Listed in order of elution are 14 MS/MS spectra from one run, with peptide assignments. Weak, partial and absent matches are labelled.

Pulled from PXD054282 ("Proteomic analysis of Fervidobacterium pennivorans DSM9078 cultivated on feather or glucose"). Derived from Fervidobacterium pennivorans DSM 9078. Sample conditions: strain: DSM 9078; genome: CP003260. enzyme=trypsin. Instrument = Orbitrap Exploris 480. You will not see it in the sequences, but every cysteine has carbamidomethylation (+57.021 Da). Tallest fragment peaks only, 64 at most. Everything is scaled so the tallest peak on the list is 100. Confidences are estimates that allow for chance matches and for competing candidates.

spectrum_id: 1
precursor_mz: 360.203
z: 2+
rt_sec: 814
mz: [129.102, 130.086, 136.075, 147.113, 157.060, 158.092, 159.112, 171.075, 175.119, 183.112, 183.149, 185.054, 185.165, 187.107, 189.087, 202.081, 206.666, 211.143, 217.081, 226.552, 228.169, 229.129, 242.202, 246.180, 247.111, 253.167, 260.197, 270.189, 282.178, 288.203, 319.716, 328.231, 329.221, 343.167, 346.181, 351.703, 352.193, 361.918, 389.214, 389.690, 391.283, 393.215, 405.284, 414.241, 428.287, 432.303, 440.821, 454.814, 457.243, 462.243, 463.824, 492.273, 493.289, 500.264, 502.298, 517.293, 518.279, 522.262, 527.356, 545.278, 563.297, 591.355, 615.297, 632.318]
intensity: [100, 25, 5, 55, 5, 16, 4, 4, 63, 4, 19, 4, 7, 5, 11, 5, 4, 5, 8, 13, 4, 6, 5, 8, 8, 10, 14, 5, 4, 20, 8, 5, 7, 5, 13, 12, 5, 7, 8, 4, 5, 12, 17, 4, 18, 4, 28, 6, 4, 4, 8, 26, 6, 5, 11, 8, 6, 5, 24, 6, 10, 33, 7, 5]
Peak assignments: none made
Peptide call: unassigned

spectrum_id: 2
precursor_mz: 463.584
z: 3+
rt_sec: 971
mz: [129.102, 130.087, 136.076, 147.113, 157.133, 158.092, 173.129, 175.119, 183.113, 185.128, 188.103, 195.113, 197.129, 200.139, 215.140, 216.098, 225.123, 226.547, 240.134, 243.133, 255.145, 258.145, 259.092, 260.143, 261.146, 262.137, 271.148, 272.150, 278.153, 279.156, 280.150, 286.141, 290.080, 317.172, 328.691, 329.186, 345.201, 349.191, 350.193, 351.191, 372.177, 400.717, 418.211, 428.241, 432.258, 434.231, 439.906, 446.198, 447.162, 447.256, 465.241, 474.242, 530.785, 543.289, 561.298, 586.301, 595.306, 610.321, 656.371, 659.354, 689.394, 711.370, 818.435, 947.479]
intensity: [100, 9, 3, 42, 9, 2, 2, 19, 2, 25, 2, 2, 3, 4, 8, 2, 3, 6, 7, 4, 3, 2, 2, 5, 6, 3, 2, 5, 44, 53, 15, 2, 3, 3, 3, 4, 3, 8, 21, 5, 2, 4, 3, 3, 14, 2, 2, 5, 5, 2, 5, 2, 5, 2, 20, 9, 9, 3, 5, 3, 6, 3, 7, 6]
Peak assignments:
y1	147.113
b2	216.098
b7++	400.717
b8++	465.241
b10++	586.301
y1-H2O	129.102
y1-NH3	130.087
y2-H2O	200.139
a2	188.103
Peptide call: SQQKISQEELAK (very weak, 30%)

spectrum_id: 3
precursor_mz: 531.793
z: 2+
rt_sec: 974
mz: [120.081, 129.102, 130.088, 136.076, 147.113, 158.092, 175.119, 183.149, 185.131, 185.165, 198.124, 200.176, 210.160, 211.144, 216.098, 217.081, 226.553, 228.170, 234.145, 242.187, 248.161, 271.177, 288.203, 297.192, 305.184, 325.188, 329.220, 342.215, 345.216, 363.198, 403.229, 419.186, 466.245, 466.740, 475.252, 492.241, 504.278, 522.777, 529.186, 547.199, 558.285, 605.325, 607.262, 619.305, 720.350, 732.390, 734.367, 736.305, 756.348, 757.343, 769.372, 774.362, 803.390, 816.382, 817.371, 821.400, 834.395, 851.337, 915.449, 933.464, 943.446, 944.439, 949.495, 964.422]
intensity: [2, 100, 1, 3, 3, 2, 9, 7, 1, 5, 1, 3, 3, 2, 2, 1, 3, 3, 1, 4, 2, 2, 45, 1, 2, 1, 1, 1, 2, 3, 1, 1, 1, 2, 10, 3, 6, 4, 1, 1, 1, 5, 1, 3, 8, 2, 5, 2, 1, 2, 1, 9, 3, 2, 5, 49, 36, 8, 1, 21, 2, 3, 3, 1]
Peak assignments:
y1	175.119
y3	363.198
y4	492.241
y5	605.325
y6	734.367
y7	821.400
y8	949.495
y8++	475.252
b2	242.187
b3	329.220
y1-NH3	158.092
y7-H2O	803.390
y8-H2O++	466.245
y8-NH3++	466.740
Peptide call: IKSEIESTR (very strong, 98%)
Monoisotopic mass: 1061.5717 Da | Share of listed intensity explained: 24% | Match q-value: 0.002 | From protein: Chromosome partition protein Smc (smc, H9UEK4)

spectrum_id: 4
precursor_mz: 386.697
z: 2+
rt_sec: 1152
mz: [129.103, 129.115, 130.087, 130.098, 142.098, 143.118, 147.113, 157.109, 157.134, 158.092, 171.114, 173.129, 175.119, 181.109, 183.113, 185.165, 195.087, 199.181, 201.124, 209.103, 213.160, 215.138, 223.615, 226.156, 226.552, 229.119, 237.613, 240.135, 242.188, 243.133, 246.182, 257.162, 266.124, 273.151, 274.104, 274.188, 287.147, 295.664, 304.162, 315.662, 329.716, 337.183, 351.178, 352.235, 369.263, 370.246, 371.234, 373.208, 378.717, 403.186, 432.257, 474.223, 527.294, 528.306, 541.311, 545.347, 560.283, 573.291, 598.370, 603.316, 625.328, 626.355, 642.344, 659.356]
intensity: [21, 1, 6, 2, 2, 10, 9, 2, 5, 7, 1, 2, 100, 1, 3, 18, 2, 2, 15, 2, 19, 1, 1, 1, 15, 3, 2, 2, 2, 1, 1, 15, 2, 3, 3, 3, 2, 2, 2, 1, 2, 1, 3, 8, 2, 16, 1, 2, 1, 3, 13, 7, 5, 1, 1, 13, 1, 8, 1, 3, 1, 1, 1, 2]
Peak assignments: none made
Peptide call: none found

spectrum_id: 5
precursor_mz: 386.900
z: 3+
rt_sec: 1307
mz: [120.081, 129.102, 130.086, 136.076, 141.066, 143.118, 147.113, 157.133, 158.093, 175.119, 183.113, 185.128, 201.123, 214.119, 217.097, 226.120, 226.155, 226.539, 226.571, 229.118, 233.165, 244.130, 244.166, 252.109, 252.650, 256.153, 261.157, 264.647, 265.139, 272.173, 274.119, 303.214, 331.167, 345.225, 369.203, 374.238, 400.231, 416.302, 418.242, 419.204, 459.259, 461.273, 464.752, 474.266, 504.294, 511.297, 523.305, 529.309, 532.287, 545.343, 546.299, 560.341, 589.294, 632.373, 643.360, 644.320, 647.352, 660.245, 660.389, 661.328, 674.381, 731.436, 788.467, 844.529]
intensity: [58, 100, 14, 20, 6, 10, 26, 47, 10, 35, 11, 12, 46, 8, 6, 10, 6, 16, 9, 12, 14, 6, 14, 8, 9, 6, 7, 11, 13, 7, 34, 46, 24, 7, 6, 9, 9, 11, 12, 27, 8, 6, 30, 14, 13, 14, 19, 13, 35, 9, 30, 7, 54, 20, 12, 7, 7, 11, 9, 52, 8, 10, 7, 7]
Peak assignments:
y1	147.113
y2	303.214
y3	416.302
y5	632.373
y6	731.436
y7	788.467
y9++	523.305
y1-H2O	129.102
y1-NH3	130.086
Peptide call: IEKGVTDIRK (strong, 90%)
Monoisotopic mass: 1157.6768 Da | Share of listed intensity explained: 22% | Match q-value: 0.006 | From protein: DNA polymerase I (polA, H9UAM5)

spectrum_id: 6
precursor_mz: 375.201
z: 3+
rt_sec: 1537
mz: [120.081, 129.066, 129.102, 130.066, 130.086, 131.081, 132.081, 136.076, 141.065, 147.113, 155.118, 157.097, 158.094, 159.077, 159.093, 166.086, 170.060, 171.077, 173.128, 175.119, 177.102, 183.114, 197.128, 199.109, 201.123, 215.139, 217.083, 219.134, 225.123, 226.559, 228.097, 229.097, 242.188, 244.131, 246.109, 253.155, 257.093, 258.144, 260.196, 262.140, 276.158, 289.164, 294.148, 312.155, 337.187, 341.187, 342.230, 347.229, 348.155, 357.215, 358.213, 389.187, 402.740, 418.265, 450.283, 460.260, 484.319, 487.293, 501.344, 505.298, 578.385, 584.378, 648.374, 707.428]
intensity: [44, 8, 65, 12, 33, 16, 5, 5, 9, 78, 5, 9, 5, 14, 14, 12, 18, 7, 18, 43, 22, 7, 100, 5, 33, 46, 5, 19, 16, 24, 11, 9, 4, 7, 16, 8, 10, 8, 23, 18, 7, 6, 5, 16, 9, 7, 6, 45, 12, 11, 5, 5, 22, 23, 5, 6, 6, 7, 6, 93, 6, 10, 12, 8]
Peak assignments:
y1	147.113
y3	450.283
y4	578.385
y5	707.428
y6++	402.740
y7++	460.260
y1-H2O	129.102
y1-NH3	130.086
a2	177.102
imm(F)	120.081
Peptide call: GFDPEKFRK (strong, 90%)
Monoisotopic mass: 1122.5822 Da | Share of listed intensity explained: 25% | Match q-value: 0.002 | From protein: Uncharacterized protein (Ferpe_0376, H9UAH3)

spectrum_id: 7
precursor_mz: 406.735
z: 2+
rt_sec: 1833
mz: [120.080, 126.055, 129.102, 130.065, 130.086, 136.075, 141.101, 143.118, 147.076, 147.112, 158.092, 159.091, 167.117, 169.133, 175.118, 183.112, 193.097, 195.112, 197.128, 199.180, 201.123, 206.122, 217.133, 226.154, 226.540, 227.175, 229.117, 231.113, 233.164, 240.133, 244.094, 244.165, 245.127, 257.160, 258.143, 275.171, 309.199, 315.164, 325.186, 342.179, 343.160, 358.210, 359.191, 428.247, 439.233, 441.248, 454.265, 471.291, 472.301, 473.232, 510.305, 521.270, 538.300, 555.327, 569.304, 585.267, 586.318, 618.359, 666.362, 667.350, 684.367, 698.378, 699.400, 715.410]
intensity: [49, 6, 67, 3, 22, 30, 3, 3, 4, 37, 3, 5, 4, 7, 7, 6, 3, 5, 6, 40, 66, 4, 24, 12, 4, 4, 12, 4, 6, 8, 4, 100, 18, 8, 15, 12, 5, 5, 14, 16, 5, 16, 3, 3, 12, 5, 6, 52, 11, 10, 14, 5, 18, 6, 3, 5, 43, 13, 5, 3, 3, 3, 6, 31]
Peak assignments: none made
Peptide call: unknown

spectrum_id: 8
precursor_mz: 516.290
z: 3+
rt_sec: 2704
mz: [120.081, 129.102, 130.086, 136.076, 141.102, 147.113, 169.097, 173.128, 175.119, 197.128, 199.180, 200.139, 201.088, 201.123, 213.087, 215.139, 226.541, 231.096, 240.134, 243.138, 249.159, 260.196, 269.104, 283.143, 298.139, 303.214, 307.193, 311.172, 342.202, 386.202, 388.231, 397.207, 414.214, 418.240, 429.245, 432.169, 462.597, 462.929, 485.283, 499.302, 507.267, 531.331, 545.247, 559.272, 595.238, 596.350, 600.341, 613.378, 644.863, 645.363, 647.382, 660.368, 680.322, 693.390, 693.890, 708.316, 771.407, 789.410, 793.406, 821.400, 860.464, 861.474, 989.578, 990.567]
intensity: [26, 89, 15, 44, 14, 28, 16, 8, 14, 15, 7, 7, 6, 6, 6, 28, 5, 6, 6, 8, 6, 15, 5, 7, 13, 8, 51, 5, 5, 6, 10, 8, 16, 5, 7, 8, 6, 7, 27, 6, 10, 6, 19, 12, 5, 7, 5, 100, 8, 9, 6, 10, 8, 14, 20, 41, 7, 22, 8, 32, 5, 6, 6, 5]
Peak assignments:
y1	147.113
y2	303.214
y6	613.378
y6++	307.193
b3	414.214
b5	708.316
b6	821.400
y1-H2O	129.102
y1-NH3	130.086
y5-NH3	499.302
y6-NH3	596.350
b8-H2O++	507.267
a2	249.159
a5	680.322
a6	793.406
internal HM	269.104
internal PGGV	311.172
internal YHM	432.169
internal YHMY	595.238
imm(Y)	136.076
Peptide call: IYHMYIIPGGVRK (very strong, 98%)
Monoisotopic mass: 1545.8490 Da | Share of listed intensity explained: 52% | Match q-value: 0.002 | From protein: NADH:ubiquinone oxidoreductase 49 kD subunit 7 (Ferpe_2011, H9UEW5)

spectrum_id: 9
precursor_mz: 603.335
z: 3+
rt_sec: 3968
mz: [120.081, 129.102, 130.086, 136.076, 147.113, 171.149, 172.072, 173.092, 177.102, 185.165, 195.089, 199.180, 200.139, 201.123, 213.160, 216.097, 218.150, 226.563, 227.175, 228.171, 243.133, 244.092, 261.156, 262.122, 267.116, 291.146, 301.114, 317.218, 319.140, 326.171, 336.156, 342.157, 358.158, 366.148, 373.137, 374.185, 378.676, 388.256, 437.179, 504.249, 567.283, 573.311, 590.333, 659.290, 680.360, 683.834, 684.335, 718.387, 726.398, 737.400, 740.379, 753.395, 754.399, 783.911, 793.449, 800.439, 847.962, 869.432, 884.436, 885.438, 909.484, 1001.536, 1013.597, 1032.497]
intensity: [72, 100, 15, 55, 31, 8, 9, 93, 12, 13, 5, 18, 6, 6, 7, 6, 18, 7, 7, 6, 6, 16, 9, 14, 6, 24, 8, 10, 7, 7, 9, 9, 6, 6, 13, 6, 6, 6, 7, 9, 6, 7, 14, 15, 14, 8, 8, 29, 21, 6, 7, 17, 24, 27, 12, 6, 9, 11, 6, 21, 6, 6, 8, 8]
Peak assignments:
y1	147.113
y3	317.218
y6	680.360
y7	793.449
y12++	726.398
y13++	783.911
y14++	847.962
y1-H2O	129.102
y1-NH3	130.086
imm(F)	120.081
imm(Y)	136.076
Peptide call: LKDIRPEYLESFGLK (strong, 95%)
Monoisotopic mass: 1806.9880 Da | Share of listed intensity explained: 38% | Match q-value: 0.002 | From protein: Ribonuclease, Rne/Rng family (Ferpe_0374, H9UAH1)

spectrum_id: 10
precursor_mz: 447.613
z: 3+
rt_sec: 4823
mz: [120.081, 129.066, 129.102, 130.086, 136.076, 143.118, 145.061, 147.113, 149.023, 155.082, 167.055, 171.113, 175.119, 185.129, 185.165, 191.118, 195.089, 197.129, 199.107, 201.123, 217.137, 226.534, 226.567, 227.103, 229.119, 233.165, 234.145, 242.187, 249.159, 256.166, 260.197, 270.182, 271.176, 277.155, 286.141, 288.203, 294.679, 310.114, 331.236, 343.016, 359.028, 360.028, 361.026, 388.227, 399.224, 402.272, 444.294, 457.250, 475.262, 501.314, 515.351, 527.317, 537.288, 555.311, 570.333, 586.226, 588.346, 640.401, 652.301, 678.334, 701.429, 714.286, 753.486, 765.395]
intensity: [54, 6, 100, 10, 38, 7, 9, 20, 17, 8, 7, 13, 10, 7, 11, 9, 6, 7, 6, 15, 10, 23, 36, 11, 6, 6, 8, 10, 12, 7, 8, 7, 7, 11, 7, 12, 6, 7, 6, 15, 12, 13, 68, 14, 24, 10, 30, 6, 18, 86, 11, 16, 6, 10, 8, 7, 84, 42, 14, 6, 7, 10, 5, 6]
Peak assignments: none made
Peptide call: unknown

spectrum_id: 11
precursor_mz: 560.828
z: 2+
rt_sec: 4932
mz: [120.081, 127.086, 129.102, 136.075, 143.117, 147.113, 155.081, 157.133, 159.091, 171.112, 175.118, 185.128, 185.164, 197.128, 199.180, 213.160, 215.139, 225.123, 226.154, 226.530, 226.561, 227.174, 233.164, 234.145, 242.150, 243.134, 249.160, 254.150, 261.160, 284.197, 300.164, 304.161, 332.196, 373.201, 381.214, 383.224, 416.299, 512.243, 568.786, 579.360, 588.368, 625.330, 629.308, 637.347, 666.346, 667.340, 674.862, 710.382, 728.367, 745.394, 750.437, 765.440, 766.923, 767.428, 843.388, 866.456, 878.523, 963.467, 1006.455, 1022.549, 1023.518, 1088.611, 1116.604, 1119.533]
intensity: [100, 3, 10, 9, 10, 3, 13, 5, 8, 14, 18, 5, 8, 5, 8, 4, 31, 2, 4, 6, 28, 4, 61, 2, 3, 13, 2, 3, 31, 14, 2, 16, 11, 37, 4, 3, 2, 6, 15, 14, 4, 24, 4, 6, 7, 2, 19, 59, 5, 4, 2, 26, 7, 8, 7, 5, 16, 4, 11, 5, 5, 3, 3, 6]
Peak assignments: none made
Peptide call: unidentified

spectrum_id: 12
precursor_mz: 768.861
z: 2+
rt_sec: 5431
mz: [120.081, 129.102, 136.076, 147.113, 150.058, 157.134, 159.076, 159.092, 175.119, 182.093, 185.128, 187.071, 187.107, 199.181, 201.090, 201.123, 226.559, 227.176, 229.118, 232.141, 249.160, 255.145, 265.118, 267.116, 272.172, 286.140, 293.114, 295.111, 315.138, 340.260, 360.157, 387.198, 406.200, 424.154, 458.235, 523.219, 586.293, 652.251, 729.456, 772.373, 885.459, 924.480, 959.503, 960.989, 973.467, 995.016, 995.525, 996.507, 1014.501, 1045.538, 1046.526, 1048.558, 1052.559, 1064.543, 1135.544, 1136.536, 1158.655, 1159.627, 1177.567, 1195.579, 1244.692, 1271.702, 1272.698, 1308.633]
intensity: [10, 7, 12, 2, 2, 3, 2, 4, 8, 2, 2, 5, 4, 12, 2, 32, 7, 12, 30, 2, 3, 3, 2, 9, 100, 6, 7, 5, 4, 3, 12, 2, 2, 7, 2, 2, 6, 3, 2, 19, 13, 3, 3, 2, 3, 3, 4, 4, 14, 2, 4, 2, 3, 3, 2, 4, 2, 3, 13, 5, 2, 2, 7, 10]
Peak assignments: none made
Peptide call: unknown

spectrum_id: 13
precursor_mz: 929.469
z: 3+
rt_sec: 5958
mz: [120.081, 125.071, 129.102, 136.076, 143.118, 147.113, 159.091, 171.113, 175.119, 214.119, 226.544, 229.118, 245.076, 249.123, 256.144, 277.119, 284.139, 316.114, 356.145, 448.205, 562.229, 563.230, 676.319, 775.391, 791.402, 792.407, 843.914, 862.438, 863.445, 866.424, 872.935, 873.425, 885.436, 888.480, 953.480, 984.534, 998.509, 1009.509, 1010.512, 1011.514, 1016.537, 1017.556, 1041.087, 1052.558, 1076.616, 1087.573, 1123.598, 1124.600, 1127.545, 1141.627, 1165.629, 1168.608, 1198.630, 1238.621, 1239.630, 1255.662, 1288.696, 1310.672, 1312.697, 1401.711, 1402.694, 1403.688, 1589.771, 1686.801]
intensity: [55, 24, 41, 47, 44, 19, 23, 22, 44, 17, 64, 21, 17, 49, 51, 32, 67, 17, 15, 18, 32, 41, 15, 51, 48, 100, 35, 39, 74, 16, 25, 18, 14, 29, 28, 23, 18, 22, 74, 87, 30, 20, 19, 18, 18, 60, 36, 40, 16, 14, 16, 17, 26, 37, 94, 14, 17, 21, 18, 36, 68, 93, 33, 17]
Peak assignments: none made
Peptide call: unassigned

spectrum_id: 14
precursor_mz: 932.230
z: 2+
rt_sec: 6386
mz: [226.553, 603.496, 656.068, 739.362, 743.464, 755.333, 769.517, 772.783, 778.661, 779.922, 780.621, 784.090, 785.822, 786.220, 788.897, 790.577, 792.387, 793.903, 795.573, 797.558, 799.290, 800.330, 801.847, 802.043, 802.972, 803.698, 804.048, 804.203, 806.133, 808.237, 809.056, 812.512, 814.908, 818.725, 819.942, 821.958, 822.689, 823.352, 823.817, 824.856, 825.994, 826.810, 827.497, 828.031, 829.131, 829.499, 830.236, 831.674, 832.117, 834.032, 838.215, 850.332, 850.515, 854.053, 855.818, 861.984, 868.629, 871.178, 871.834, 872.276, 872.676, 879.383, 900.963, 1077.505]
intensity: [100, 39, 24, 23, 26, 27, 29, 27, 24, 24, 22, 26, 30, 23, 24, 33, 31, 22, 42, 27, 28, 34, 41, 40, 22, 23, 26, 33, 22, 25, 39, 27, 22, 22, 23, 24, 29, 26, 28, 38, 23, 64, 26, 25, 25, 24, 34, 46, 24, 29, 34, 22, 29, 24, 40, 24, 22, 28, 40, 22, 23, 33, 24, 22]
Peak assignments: none made
Peptide call: no confident match